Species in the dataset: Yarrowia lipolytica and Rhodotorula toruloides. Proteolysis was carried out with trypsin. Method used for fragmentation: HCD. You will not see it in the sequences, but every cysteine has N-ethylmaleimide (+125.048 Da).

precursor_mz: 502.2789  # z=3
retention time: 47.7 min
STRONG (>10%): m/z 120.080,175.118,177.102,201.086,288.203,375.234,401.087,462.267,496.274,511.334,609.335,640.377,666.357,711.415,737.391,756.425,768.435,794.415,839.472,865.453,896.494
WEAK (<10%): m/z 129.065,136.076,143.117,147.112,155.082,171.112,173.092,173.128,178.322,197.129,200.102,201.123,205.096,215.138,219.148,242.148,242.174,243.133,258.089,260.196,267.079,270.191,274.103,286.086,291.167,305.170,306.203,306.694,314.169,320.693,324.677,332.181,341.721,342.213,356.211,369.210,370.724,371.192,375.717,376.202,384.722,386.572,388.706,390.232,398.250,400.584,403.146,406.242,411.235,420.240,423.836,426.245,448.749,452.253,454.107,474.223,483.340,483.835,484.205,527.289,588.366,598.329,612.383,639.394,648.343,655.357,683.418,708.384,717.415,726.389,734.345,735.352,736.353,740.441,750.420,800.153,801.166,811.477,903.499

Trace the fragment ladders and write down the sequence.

The 3+ precursor ion, m/z 502.2789, has neutral mass 1503.815 Da.

The y series is read from the C-terminus and starts from water plus a proton (19.018):
y1 175.118: +156.100 = R
y2 288.203: +113.085 = L/I
y3 375.234: +87.031 = S
y4 462.267: +87.033 = S
y5 609.335: +147.068 = F
y6 666.357: +57.022 = G
y7 737.391: +71.034 = A
y8 794.415: +57.024 = G
y9 865.453: +71.038 = A
Mass difference, last y ion to MH+: 639.37 = a gap (residues unknown)

b ions: N-terminus first, starting mass one proton (1.007):
b2 270.191: +269.184 = maybe L/I + R; order not shown
b3 398.250: +128.059 = Q
b4 511.334: +113.084 = L/I
b5 640.377: +129.043 = E
b6 711.415: +71.038 = A
b7 768.435: +57.020 = G
b8 839.472: +71.037 = A
b9 896.494: +57.022 = G

The steps fix <269.184>QLEAGAGFSSLR, where a mass stands for residues that they leave open. L is written for L/I.

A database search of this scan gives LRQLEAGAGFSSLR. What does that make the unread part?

The gap of 269.184 is LR, calculated 269.185.
Peptide mass: 1503.816 Da (calculated).

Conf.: very strong, 99%
Fragment matches: 175.118 y1, 288.203 y2, 375.234 y3, 462.267 y4, 609.335 y5, 305.170 y5++, 666.357 y6, 737.391 y7, 794.415 y8, 865.453 y9, 270.191 b2, 398.250 b3, 511.334 b4, 640.377 b5, 320.693 b5++, 711.415 b6, 356.211 b6++, 768.435 b7, 384.722 b7++, 839.472 b8, 420.240 b8++, 896.494 b9, 448.749 b9++, 648.343 y6-H2O, 324.677 y6-H2O++, 388.706 y8-H2O++, 750.420 b7-H2O, 375.717 b7-H2O++, 411.235 b8-H2O++, 483.340 a4, 612.383 a5, 683.418 a6, 740.441 a7, 811.477 a8, 496.274 precursor-H2O+++, 129.065 internal AG, 173.092 internal EA-CO, 173.128 internal SL-CO, 177.102 internal GF-CO, 200.102 internal AGA, 201.086 internal EA, 201.123 internal SL, 205.096 internal GF, 215.138 internal LE-CO, 242.148 internal QL, 243.133 internal LE, 314.169 internal LEA, 371.192 internal QLE, 527.289 internal RQLE, 120.080 immonium F